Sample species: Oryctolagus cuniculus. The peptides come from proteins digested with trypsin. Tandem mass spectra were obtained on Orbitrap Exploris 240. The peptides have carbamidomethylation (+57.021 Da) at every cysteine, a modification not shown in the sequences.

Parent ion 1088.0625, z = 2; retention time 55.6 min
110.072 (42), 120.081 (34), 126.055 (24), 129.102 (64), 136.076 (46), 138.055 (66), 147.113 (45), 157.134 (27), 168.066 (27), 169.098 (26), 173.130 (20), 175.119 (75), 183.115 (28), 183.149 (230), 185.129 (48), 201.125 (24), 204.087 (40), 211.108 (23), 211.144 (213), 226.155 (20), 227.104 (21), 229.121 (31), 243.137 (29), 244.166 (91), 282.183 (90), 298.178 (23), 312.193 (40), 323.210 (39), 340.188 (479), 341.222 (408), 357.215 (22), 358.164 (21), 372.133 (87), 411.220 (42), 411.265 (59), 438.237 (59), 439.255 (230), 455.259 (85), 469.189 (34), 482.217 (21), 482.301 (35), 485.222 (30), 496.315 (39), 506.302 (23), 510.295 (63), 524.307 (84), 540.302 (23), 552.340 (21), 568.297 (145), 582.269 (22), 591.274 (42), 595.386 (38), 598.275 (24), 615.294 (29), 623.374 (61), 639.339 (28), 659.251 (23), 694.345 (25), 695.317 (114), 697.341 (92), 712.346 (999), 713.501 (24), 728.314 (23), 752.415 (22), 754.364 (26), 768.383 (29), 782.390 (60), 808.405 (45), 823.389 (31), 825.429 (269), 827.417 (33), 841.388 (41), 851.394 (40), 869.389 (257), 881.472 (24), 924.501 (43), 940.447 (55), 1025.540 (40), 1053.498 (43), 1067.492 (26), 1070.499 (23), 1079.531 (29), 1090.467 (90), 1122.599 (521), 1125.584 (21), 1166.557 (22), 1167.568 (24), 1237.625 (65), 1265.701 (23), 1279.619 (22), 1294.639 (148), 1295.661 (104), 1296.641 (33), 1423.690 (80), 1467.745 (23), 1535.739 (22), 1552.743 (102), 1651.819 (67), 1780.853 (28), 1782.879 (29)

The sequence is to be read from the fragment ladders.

The uncharged mass of the precursor at m/z 1088.0625 (2+) is 2174.110 Da.

Reading from the C-terminal end, the y series starts at water plus a proton (19.018):
y1 147.113: +128.095 = K
y2 244.166: +97.053 = P
y3 341.222: +97.056 = P
y4 455.259: +114.037 = N
y5 615.294: +160.035 = C(+57.02)
y6 712.346: +97.052 = P
y7 825.429: +113.083 = L/I
y8 924.501: +99.072 = V
y9 1025.540: +101.039 = T
y10 1122.599: +97.059 = P
y11 1237.625: +115.026 = D
y12 1294.639: +57.014 = G
y13 1423.690: +129.051 = E
y14 1552.743: +129.053 = E
y15 1651.819: +99.076 = V
y16 1780.853: +129.034 = E
The whole peptide (MH+) lies 394.26 above the last y ion, matching residues not identified by this step

b series, reading in from the N-terminus, initial value a proton (1.007):
b2 185.129: +184.122 = perhaps A + L/I (order unknown)
b3 282.183: +97.054 = P
b5 524.307: +242.124 = perhaps E + L/I, or K + N (order unknown)
b6 623.374: +99.067 = V
b7 752.415: +129.041 = E
b8 881.472: +129.057 = E

Across the two ladders, b 282.183 to the complement of y 1780.853: 113.09 = L/I

These singly charged ions give only part of the sequence: [184.122]PLEVEEGDPTVLPCNPPK. Any L could be I.

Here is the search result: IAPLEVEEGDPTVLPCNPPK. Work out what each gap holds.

The gap of 184.122 is IA, calculated 184.121.
Peptide mass: 2174.093 Da (calculated).

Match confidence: 90%
Interpreted peaks: y1-H2O 129.10, y1 147.11, a2 157.13, internal AP 169.10, internal TV-CO 173.13, internal PL-CO 183.15, b2 185.13, internal TV 201.13, internal PL 211.14, y2-H2O 226.16, internal LE 243.14, y2 244.17, b3 282.18, internal PTV 298.18, y3-H2O 323.21, internal PLE 340.19, y3 341.22, internal EVE 358.16, internal PCN 372.13, y4-NH3 438.24, internal PLEV 439.26, y4 455.26, internal PCNP 469.19, internal LPCN 485.22, a5 496.32, b5-H2O 506.30, b5 524.31, internal PLEVE 568.30, a6 595.39, y5-NH3 598.28, y5 615.29, b6 623.37, y6-NH3 695.32, internal PLEVEE 697.34, y6 712.35, b7 752.42, y7-NH3 808.41, y7 825.43, b8 881.47, y8 924.50, y9 1025.54, b10 1053.50, p-NH3++ 1079.53, y10 1122.60, y11 1237.63, y12 1294.64, y13 1423.69, y14 1552.74, y15 1651.82, y16 1780.85